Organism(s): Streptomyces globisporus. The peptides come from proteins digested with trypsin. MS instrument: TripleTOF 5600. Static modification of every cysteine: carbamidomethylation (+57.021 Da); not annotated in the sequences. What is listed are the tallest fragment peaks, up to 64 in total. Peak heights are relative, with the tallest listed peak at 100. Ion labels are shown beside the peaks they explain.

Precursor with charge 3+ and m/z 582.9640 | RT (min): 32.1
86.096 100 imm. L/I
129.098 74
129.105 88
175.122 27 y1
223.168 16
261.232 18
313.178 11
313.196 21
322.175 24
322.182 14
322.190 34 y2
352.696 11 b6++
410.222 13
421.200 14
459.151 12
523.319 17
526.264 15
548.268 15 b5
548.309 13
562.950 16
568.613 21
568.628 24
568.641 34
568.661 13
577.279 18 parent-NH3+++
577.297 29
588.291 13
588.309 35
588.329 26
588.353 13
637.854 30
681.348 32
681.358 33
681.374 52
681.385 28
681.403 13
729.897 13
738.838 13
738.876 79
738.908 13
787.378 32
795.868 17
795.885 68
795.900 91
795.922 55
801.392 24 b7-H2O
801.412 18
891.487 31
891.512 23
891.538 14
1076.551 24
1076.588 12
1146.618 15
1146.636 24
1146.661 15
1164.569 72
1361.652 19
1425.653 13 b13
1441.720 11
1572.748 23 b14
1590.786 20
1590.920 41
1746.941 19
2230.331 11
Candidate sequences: {"AAEIYRDVHDSPAFR": 0.35, "none of these": 0.65}
Neutral mass: 1745.870 Da